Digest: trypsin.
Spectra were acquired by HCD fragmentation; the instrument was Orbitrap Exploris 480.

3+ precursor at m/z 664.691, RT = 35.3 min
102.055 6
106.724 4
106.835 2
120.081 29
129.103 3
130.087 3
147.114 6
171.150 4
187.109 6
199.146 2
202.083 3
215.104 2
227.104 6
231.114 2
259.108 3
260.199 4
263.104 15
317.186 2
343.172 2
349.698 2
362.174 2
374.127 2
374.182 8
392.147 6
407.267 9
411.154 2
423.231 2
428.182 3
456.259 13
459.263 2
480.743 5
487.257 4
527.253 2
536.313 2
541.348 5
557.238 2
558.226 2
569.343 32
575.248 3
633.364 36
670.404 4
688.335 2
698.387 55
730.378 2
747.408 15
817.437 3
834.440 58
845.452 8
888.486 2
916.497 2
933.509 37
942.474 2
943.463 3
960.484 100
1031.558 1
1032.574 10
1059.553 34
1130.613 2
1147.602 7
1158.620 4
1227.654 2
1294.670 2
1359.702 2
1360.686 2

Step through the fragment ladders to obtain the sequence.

Precursor: m/z 664.691; charge: 3+; neutral mass: 1991.051 Da.

y-ion ladder, read starting at the C-terminus, from H2O plus a proton (19.018):
y1 147.114: +128.096 = K
y2 260.199: +113.085 = L/I
y3 407.267: +147.068 = F
y4 536.313: +129.046 = E
y5 633.364: +97.051 = P
y6 747.408: +114.044 = N
y7 834.440: +87.032 = S
y8 933.509: +99.069 = V
y9 1032.574: +99.065 = V
y10 1147.602: +115.028 = D
y11 1294.670: +147.068 = F
Step from the last y ion to MH+: 697.39 = an unread stretch

b ladder, read from the N-terminal end, beginning with a proton (1.007):
b? 343.172: +342.165 = perhaps R + W (order unknown)
b? 456.259: +113.087 = L/I
b? 569.343: +113.084 = L/I
b? 698.387: +129.044 = E
b? 845.452: +147.065 = F
b? 960.484: +115.032 = D
b? 1059.553: +99.069 = V
b? 1158.620: +99.067 = V
b? 1359.702: +201.082 = perhaps N + S (order unknown)

These singly charged ions give only part of the sequence: <gap 342.165>LLEFDVVSNPEFLK. Read L as L or I.

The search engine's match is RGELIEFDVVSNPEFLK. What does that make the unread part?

- RGE: calculated 342.165, observed 342.165
Whole peptide: calculated 1991.036 Da, measured 1991.051.

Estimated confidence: 99%
Fragment ions:
- b8, 960.484
- y7, 834.440
- b6, 698.387
- y8, 933.509
- y5, 633.364
- b9, 1059.553
- b5, 569.343
- immonium F, 120.081
- y6, 747.408
- internal-FD, 263.104
- b4, 456.259
- y9, 1032.574
- y3, 407.267
- b7, 845.452
- y10, 1147.602
- internal-VS, 187.109
- internal-EFD, 392.147
- immonium E, 102.055
- internal-PE, 227.104
- y1, 147.114
- b8++, 480.743
- a5, 541.348
- internal-PEFL, 487.257
- internal-VV-CO, 171.150
- y2, 260.199
- b10, 1158.620
- y1-H2O, 129.103
- internal-SN, 202.083
- y1-NH3, 130.087
- internal-SNPE, 428.182
- b8-NH3, 943.463
- b8-H2O, 942.474
- internal-DV, 215.104
- b7++, 423.231
- y5++, 317.186
- b12, 1359.702
- y6-NH3, 730.378
- b3, 343.172
- y4, 536.313
- internal-VV, 199.146
- b6++, 349.698
- y11, 1294.670
- internal-FDV, 362.174
- b11-H2O, 1227.654
- a9, 1031.558